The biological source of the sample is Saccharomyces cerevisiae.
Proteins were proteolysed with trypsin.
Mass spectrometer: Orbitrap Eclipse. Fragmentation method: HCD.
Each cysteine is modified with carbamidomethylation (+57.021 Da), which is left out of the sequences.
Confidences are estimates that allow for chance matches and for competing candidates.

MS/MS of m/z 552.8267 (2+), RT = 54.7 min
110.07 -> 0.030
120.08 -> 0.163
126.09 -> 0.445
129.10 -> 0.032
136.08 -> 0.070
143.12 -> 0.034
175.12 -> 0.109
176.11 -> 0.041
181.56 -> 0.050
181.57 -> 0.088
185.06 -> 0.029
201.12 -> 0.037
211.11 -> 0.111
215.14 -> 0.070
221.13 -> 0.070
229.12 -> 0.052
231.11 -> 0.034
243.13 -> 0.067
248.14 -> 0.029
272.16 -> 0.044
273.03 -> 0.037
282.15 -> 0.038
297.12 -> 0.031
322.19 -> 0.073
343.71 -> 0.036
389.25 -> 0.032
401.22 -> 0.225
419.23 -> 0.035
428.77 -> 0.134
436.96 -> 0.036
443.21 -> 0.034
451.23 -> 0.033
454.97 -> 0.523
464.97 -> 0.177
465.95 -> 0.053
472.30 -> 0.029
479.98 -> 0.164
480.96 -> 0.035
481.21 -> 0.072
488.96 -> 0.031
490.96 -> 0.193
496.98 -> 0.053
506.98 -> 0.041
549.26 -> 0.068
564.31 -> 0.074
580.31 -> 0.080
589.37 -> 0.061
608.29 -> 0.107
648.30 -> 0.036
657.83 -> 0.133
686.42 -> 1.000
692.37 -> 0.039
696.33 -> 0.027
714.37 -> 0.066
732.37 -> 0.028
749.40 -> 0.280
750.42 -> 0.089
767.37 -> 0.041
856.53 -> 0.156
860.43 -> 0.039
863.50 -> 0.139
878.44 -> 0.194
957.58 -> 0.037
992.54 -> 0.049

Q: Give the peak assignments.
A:
120.08: immonium F
126.09: immonium K(ac)-NH3
143.12: immonium K(ac)
175.12: y(1)
221.13: a(2)
231.11: b(2)-H2O
343.71: y(6) 2+
389.25: y(3)
401.22: b(3)-H2O
419.23: b(3)
428.77: y(7) 2+
589.37: y(5)
686.42: y(6)
856.53: y(7)
957.58: y(8)

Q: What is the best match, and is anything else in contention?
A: FTK(ac)PSILTR
Estimated confidence: high, 99%

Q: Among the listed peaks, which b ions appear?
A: b3.

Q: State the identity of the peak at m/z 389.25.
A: At m/z 389.25: y(3), corresponding to the last 3 residues (LTR), charge 1+.

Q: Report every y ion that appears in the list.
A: y1, y3, y5, y6, y7 and y8.

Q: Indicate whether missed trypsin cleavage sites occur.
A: No missed cleavages.